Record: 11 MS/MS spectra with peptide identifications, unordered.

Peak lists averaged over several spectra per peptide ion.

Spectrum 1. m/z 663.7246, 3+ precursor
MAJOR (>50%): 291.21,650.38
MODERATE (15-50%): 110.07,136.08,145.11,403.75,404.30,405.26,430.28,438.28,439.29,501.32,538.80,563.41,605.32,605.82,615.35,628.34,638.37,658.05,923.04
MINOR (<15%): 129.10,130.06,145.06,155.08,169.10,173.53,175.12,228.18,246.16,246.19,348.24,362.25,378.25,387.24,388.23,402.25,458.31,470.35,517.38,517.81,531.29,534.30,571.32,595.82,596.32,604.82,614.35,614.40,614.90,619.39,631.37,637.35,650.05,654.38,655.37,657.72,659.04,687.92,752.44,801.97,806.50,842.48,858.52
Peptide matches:
* (itraq4)-ELVEINILDK(itraq4)ENK(itraq4): confident
Modifications: an iTRAQ 4-plex tag on the N-terminus, an iTRAQ 4-plex tag on K10 and an iTRAQ 4-plex tag on K13
Ions assigned: 145.11 tag ion, 246.16 a1, 291.21 y1, 387.24 b2, 388.23 y2-NH3, 403.75 y4(2+), 405.26 y2, 458.31 a3, 501.32 int. LDK(itraq4), 517.81 y6(2+), 534.30 y3, 614.40 int. ILDK(itraq4), 615.35 b4, 631.37 y8(2+), 657.72 p-H2O(3+), 658.05 p-NH3(3+), 687.92 y9(2+), 752.44 y10(2+), 801.97 y11(2+), 806.50 y4, 842.48 b6, 858.52 y12(2+)

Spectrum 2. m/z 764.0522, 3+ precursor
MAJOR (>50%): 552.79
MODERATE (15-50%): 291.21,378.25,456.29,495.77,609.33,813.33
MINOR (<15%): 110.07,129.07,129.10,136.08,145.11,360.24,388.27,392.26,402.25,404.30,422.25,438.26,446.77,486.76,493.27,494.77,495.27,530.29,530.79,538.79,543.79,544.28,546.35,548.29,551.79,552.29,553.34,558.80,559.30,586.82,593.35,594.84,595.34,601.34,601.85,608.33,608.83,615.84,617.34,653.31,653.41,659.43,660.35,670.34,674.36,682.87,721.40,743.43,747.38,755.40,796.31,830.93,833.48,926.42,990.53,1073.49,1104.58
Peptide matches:
* (itraq4)-EK(itraq4)ISEDNIFIC(cam)C(cam)DSK(itraq4): confident
Modifications: an iTRAQ 4-plex tag on the N-terminus, an iTRAQ 4-plex tag on K2, carbamidomethylation on C11, carbamidomethylation on C12 and an iTRAQ 4-plex tag on K15
Ions assigned: 145.11 tag ion, 291.21 y1, 360.24 y2-H2O, 378.25 y2, 438.26 b5(2+), 486.76 b6-H2O(2+), 493.27 y3, 495.77 b6(2+), 543.79 b7-H2O(2+), 544.28 b7-NH3(2+), 546.35 b2, 552.79 b7(2+), 609.33 b8(2+), 653.31 y4, 659.43 b3, 674.36 b9-NH3(2+), 682.87 b9(2+), 796.31 y5-NH3, 813.33 y5, 926.42 y6, 990.53 b6, 1073.49 y7, 1104.58 b7

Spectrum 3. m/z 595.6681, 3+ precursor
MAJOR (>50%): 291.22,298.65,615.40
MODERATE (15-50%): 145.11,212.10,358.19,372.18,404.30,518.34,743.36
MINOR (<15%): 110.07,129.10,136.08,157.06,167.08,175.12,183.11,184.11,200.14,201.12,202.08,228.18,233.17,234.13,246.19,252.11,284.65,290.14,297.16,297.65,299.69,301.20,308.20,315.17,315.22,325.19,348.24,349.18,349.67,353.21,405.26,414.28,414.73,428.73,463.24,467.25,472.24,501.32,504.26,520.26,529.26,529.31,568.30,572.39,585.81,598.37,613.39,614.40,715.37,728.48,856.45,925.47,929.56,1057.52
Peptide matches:
* (itraq4)-AHNEFISNLPNIK(itraq4): confident
Modifications: an iTRAQ 4-plex tag on the N-terminus and an iTRAQ 4-plex tag on K13
Source protein: Glutathione S-transferase (GST, Q8ILQ7)
Taxon: Plasmodium falciparum
Ions assigned: 110.07 imm(H), 145.11 tag ion, 183.11 int. IS-H2O, 184.11 int. PN-CO, 201.12 int. IS, 202.08 int. SN, 212.10 int. PN, 234.13 b3(2+), 252.11 int. HN, 290.14 b4-NH3(2+), 291.22 y1, 297.16 int. ISN-H2O, 298.65 b4(2+), 299.69 y4-NH3(2+), 308.20 y4(2+), 315.17 int. ISN, 325.19 int. NLP, 353.21 b2, 372.18 b5(2+), 404.30 y2, 428.73 b6(2+), 463.24 b7-H2O(2+), 467.25 b3, 472.24 b7(2+), 501.32 y3-NH3, 518.34 y3, 520.26 b8-H2O(2+), 529.26 b8(2+), 585.81 b9(2+), 598.37 y4-NH3, 615.40 y4, 715.37 a5, 728.48 y5, 743.36 b5, 856.45 b6, 925.47 b7-H2O, 929.56 y7, 1057.52 b8

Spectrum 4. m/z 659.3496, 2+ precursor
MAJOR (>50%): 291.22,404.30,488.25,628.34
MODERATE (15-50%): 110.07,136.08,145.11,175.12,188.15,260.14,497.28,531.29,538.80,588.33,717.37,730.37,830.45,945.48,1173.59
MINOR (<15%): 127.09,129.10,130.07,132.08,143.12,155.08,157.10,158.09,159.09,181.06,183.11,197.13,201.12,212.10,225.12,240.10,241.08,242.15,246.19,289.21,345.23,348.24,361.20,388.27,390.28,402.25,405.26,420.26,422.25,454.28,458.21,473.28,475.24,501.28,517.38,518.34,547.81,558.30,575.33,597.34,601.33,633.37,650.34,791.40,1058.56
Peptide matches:
* (itraq4)-DIDLEINWR: confident
Modifications: an iTRAQ 4-plex tag on the N-terminus
Source protein: Uncharacterized protein MAL13P1.336 (MAL13P1.336, Q8ID39)
Taxon: Plasmodium falciparum
Ions assigned: 145.11 tag ion, 158.09 y1-NH3, 159.09 imm(W), 175.12 y1, 260.14 b1, 345.23 a2, 361.20 y2, 458.21 y3-NH3, 475.24 y3, 488.25 b3, 588.33 y4, 601.33 b4, 650.34 p-H2O(2+), 717.37 y5, 730.37 b5, 830.45 y6, 945.48 y7, 1058.56 y8

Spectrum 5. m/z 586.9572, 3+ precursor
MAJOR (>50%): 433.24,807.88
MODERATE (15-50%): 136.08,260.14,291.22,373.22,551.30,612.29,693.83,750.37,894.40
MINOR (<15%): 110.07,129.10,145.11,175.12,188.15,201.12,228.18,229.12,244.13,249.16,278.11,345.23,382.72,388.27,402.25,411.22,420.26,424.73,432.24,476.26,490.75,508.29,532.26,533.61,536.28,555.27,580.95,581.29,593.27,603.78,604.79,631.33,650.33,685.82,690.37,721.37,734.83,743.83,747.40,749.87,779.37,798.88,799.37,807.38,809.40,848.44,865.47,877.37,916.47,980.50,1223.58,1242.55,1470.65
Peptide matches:
* (itraq4)-DIYNEDTGRMEK(itraq4): confident
Modifications: an iTRAQ 4-plex tag on the N-terminus and an iTRAQ 4-plex tag on K12
Source protein: Falcipain-3 (FP3, Q8IIL0)
Taxon: Plasmodium falciparum
Ions assigned: 136.08 imm(Y), 145.11 tag ion, 260.14 b1, 278.11 int. YN, 291.22 y1, 345.23 a2, 373.22 b2, 382.72 y5(2+), 402.25 y2-H2O, 420.26 y2, 424.73 y6-NH3(2+), 433.24 y6(2+), 490.75 y7(2+), 508.29 a3, 536.28 b3, 551.30 y3, 555.27 y8(2+), 580.95 p-H2O(3+), 581.29 p-NH3(3+), 603.78 y9-NH3(2+), 604.79 b9(2+), 612.29 y9(2+), 650.33 b4, 690.37 y4-NH3, 693.83 y10(2+), 734.83 b11(2+), 747.40 y5-NH3, 750.37 y11(2+), 779.37 b5, 848.44 y6-NH3, 865.47 y6, 877.37 b6-NH3, 894.40 b6, 980.50 y7, 1223.58 y9

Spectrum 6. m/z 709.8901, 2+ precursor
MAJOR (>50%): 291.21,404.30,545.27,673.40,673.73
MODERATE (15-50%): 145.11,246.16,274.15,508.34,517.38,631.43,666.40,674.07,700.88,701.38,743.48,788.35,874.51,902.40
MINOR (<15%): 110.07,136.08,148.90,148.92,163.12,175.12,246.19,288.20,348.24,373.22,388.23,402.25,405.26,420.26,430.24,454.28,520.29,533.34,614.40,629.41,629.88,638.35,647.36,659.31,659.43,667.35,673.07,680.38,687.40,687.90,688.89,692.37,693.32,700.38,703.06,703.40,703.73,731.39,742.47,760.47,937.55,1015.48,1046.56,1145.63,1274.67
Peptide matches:
* (itraq4)-EVGDNENLLK(itraq4): confident
Modifications: an iTRAQ 4-plex tag on the N-terminus and an iTRAQ 4-plex tag on K10
Ions assigned: 145.11 tag ion, 246.16 a1, 274.15 b1, 291.21 y1, 373.22 b2, 402.25 a3, 404.30 y2, 430.24 b3, 517.38 y3, 545.27 b4, 614.40 y4-NH3, 631.43 y4, 659.31 b5, 700.88 p-H2O(2+), 701.38 p-NH3(2+), 760.47 y5, 788.35 b6, 874.51 y6, 902.40 b7, 1015.48 b8, 1046.56 y8, 1145.63 y9

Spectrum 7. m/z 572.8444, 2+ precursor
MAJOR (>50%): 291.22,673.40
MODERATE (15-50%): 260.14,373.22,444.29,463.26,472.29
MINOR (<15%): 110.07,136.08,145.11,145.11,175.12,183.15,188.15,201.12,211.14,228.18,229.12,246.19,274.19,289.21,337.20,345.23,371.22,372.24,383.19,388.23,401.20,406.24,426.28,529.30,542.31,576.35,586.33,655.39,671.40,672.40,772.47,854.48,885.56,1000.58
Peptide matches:
* (itraq4)-DLVPLGDK(itraq4): confident
Modifications: an iTRAQ 4-plex tag on the N-terminus and an iTRAQ 4-plex tag on K8
Ions assigned: 145.11 tag ion, 183.15 int. PL-CO, 211.14 int. PL, 260.14 b1, 274.19 y1-NH3, 291.22 y1, 337.20 y5(2+), 345.23 a2, 373.22 b2, 383.19 int. PLGD, 388.23 y2-H2O, 406.24 y2, 444.29 a3, 463.26 y3, 472.29 b3, 576.35 y4, 655.39 y5-H2O, 673.40 y5, 772.47 y6, 854.48 b7, 885.56 y7

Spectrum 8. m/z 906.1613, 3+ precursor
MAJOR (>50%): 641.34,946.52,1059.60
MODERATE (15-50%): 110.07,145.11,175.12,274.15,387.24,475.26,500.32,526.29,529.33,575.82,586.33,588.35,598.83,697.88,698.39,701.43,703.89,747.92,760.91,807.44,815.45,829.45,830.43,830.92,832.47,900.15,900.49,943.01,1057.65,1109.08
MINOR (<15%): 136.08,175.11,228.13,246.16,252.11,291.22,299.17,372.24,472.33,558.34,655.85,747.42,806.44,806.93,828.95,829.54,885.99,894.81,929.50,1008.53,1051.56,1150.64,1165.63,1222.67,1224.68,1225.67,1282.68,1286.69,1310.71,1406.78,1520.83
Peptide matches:
* (itraq4)-ELIGK(itraq4)LDAYDNHLNMILSNVR: confident
Modifications: an iTRAQ 4-plex tag on the N-terminus and an iTRAQ 4-plex tag on K5
Ions assigned: 110.07 imm(H), 136.08 imm(Y), 145.11 tag ion, 175.12 y1, 228.13 int. LN, 246.16 a1, 252.11 int. NH, 274.15 b1, 387.24 b2, 472.33 a3, 475.26 y4, 500.32 b3, 529.33 b7(2+), 558.34 int. GK(itraq4)LD, 588.35 y5, 598.83 y10(2+), 655.85 y11(2+), 701.43 y6, 703.89 b10(2+), 760.91 b11(2+), 815.45 y7-NH3, 829.45 b12(2+), 829.54 b5, 832.47 y7, 885.99 b13(2+), 900.15 p-H2O(3+), 900.49 p-NH3(3+), 943.01 b14(2+), 946.52 y8, 1008.53 b15(2+), 1057.65 b7, 1059.60 y9, 1109.08 y18(2+), 1165.63 y19(2+), 1310.71 y11, 1406.78 b10, 1520.83 b11

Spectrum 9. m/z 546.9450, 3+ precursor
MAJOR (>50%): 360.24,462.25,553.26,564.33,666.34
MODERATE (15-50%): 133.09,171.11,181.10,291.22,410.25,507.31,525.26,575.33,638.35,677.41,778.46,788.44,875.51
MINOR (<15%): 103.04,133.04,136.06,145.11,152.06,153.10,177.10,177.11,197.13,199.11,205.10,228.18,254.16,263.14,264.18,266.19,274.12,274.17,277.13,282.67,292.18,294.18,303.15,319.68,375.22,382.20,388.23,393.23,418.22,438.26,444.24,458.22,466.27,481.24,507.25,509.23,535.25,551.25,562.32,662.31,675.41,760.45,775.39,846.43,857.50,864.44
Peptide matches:
* (itraq4)-FTC(cam)IPTLGFS(ph)K(itraq4): confident
Modifications: an iTRAQ 4-plex tag on the N-terminus, carbamidomethylation on C3, phosphorylation on S10 and an iTRAQ 4-plex tag on K11
Ions assigned: 133.04 imm(C(cam)), 145.11 tag ion, 171.11 int. LG, 177.10 int. GF-CO, 181.10 int. PT-H2O, 199.11 int. PT, 205.10 int. GF, 254.16 y3-H3PO4(2+), 264.18 a1, 274.12 int. C(cam)I, 282.67 y4-H3PO4(2+), 291.22 y1, 292.18 b1, 303.15 y3(2+), 360.24 y2-H3PO4, 375.22 b2-H2O, 393.23 b2, 438.26 y7-H3PO4(2+), 458.22 y2, 507.31 y3-H3PO4, 525.26 a3, 535.25 b3-H2O, 553.26 b3, 564.33 y4-H3PO4, 638.35 a4, 662.31 y4, 666.34 b4, 677.41 y5-H3PO4, 775.39 y5, 778.46 y6-H3PO4, 846.43 b6-H2O, 864.44 b6, 875.51 y7-H3PO4

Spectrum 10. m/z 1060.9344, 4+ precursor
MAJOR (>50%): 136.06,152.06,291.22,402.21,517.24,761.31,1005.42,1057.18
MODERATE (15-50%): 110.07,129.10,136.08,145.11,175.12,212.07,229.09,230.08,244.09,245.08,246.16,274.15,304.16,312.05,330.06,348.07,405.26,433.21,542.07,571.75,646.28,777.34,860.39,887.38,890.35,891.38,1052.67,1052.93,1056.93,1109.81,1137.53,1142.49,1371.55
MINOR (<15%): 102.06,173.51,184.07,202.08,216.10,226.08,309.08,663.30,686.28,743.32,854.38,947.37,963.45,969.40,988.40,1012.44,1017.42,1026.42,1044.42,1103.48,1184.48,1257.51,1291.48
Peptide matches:
* (itraq4)-EQDEDEGDNDEEDK(itraq4)NSNNNYNLNDHNNNTEEER: confident
Modifications: an iTRAQ 4-plex tag on the N-terminus and an iTRAQ 4-plex tag on K14
Ions assigned: 102.06 imm(E), 110.07 imm(H), 136.08 imm(Y), 145.11 tag ion, 175.12 y1, 184.07 int. NS-H2O, 202.08 int. NS, 216.10 int. NT, 229.09 int. NN, 230.08 int. DN, 244.09 int. QD, 245.08 int. DE, 246.16 a1, 274.15 b1, 304.16 y2, 402.21 b2, 433.21 y3, 517.24 b3, 571.75 y9(2+), 646.28 b4, 663.30 y5, 686.28 y11(2+), 761.31 b5, 777.34 y6, 890.35 b6, 891.38 y7, 947.37 b7, 988.40 y8-NH3, 1005.42 y8, 1142.49 y9, 1257.51 y10, 1291.48 b10, 1371.55 y11

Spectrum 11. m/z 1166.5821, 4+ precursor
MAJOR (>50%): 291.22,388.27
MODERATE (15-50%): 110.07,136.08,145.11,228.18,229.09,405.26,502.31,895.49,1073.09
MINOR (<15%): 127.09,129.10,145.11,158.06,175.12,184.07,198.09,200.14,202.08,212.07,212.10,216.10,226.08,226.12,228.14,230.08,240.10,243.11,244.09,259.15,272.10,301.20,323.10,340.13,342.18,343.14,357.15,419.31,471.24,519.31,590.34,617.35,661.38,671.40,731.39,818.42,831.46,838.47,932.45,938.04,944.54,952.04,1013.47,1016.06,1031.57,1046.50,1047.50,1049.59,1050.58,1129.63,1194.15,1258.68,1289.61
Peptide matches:
* (itraq4)-DK(itraq4)ETSLSPQK(itraq4)ENIQNIEQNNINNQYNQNNSNDNPK(itraq4): confident
Modifications: an iTRAQ 4-plex tag on the N-terminus, an iTRAQ 4-plex tag on K2, an iTRAQ 4-plex tag on K10 and an iTRAQ 4-plex tag on K35
Ions assigned: 136.08 imm(Y), 145.11 tag ion, 184.07 int. NS-H2O, 200.14 int. NI-CO, 202.08 int. NS, 212.10 int. NP, 216.10 int. EN-CO, 226.08 int. EN-H2O, 226.12 int. PQ, 228.14 int. NI, 229.09 int. NN, 230.08 int. ND, 243.11 int. QN, 244.09 int. EN, 291.22 y1, 342.18 int. NNI, 357.15 int. QNN, 388.27 y2, 502.31 y3, 617.35 y4, 661.38 b3, 731.39 y5, 818.42 y6, 831.46 b5-H2O, 838.47 b11(2+), 895.49 b12(2+), 932.45 y7, 944.54 b6-H2O, 952.04 b13(2+), 1016.06 b14(2+), 1031.57 b7-H2O, 1046.50 y8, 1047.50 y8+i, 1049.59 b7, 1050.58 b7+i, 1073.09 b15(2+), 1129.63 b16(2+), 1194.15 b17(2+)

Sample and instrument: The sample is from Plasmodium falciparum. Fragmented using HCD.